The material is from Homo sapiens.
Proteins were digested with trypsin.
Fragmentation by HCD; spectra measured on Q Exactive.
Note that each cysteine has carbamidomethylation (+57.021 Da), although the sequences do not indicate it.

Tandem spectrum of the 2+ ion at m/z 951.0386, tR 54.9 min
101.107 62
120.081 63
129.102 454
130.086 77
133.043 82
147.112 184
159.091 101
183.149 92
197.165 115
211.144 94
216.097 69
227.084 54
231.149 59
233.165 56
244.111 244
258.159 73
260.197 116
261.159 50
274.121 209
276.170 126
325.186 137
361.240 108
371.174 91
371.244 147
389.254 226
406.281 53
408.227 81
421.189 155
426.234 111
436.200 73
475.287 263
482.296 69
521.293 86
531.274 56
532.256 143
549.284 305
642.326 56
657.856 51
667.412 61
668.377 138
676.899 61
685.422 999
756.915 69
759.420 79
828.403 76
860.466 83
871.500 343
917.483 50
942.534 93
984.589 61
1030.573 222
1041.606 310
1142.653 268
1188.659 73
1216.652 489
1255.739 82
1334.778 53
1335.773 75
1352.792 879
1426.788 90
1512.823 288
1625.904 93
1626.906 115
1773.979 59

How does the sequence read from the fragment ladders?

The precursor at m/z 951.0386 with charge 2+ has a neutral mass of 1900.063 Da.

y-ion ladder, read starting at the C-terminus, from H2O plus a proton (19.018):
y1 147.112: +128.094 = K
y2 260.197: +113.085 = L/I
y3 361.240: +101.043 = T
y4 475.287: +114.047 = N
y6 685.422: +210.135 = possibly L/I + P
y7 871.500: +186.078 = W
y8 984.589: +113.089 = L/I
y9 1041.606: +57.017 = G
y10 1142.653: +101.047 = T
y11 1255.739: +113.086 = L/I
y12 1352.792: +97.053 = P
y13 1512.823: +160.031 = C(+57.02)
y14 1625.904: +113.081 = L/I
What remains between the final y ion and the whole peptide (MH+)? 275.17 = possibly F + K

b ladder as read from the N-terminus, with a proton (1.007) as the base:
b2 276.170: +275.163 = possibly F + K
b3 389.254: +113.084 = L/I
b4 549.284: +160.030 = C(+57.02)
b6 759.420: +210.136 = possibly L/I + P
b7 860.466: +101.046 = T
b8 917.483: +57.017 = G
b9 1030.573: +113.090 = L/I
b10 1216.652: +186.079 = W
b12 1426.788: +210.136 = possibly L/I + P

The steps fix <gap 275.163>LCPLTGLW<gap 210.136>NTLK, where a mass stands for residues that they leave open. Mass does not tell L from I, so L stands for either.

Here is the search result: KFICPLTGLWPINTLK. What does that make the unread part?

275.163: KF, 275.163 by calculation
210.136: PI, 210.137 by calculation
Peptide mass: 1900.064 Da (calculated).

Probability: 99%
Fragment assignments: 101.107 (a1) | 120.081 (immonium F) | 129.102 (y1-H2O) | 130.086 (y1-NH3) | 133.043 (immonium C(cam)) | 147.112 (y1) | 159.091 (immonium W) | 183.149 (internal-PL-CO) | 211.144 (internal-PL) | 216.097 (internal-NT) | 233.165 (internal-FI-CO) | 258.159 (b2-H2O) | 260.197 (y2) | 261.159 (internal-FI) | 274.121 (internal-IC) | 276.170 (b2) | 325.186 (internal-PIN) | 361.240 (y3) | 371.174 (internal-ICP) | 371.244 (b3-H2O) | 389.254 (b3) | 421.189 (internal-FIC) | 426.234 (internal-PINT) | 475.287 (y4) | 482.296 (internal-PLTGL) | 521.293 (a4) | 531.274 (b4-H2O) | 532.256 (b4-NH3) | 549.284 (b4) | 667.412 (y6-H2O) | 668.377 (internal-PLTGLW) | 676.899 (y12++) | 685.422 (y6) | 756.915 (y13++) | 759.420 (b6) | 860.466 (b7) | 871.500 (y7) | 917.483 (b8) | 984.589 (y8) | 1030.573 (b9) | 1041.606 (y9) | 1142.653 (y10) | 1188.659 (a10) | 1216.652 (b10) | 1255.739 (y11) | 1334.778 (y12-H2O) | 1335.773 (y12-NH3) | 1352.792 (y12) | 1426.788 (b12) | 1512.823 (y13) | 1625.904 (y14) | 1626.906 (y14 13C)